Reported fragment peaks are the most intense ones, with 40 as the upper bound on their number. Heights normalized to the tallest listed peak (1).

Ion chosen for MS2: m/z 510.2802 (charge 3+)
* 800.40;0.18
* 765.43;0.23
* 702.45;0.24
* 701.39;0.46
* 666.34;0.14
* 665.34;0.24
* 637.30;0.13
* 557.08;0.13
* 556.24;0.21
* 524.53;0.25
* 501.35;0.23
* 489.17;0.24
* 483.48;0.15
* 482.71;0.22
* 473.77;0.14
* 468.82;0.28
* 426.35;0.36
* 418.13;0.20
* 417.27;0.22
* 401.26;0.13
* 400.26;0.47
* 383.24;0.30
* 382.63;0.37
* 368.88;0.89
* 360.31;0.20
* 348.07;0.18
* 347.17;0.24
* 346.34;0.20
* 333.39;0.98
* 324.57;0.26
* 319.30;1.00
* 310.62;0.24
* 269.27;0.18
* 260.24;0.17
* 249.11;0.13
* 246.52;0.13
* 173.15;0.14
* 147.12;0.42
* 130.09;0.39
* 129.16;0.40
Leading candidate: RKDQHVSIM(ox)ASLK
Reliability: 99%
Modified residues: oxidation on M9 | Molecular formula: C64H113N21O20S | Theoretical neutral mass: 1527.8191 Da | Precursor error: -0.2 ppm | Matched intensity: 43% | Bonds covered: 10 of 12 | Precursor neutral mass: 1527.819 Da
Peaks accounted for:
* 800.40;0.18 "unassigned"
* 765.43;0.23 "y7"
* 702.45;0.24 "unassigned"
* 701.39;0.46 "unassigned"
* 666.34;0.14 "unassigned"
* 665.34;0.24 "b5"
* 637.30;0.13 "a5"
* 557.08;0.13 "unassigned"
* 556.24;0.21 "b9++"
* 524.53;0.25 "unassigned"
* 501.35;0.23 "y9++"
* 489.17;0.24 "unassigned"
* 483.48;0.15 "unassigned"
* 482.71;0.22 "b8++"
* 473.77;0.14 "b8-H2O++"
* 468.82;0.28 "unassigned"
* 426.35;0.36 "b7++"
* 418.13;0.20 "unassigned"
* 417.27;0.22 "b7-H2O++"
* 401.26;0.13 "unassigned"
* 400.26;0.47 "b3"
* 383.24;0.30 "unassigned"
* 382.63;0.37 "b6++"
* 368.88;0.89 "unassigned"
* 360.31;0.20 "unassigned"
* 348.07;0.18 "unassigned"
* 347.17;0.24 "y3"
* 346.34;0.20 "unassigned"
* 333.39;0.98 "b5++"
* 324.57;0.26 "unassigned"
* 319.30;1.00 "unassigned"
* 310.62;0.24 "unassigned"
* 269.27;0.18 "unassigned"
* 260.24;0.17 "y2"
* 249.11;0.13 "unassigned"
* 246.52;0.13 "unassigned"
* 173.15;0.14 "unassigned"
* 147.12;0.42 "y1"
* 130.09;0.39 "unassigned"
* 129.16;0.40 "a1"

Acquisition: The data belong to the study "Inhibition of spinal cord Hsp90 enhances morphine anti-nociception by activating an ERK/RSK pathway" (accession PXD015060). The sample was obtained from Mus musculus. Experimental condition: material: spinal cord lysate; extract: SDS-PAGE gel slice, in-gel trypsin digest. MS used: Orbitrap Fusion Lumos. Expect fragment mass errors of up to 0.5 m/z.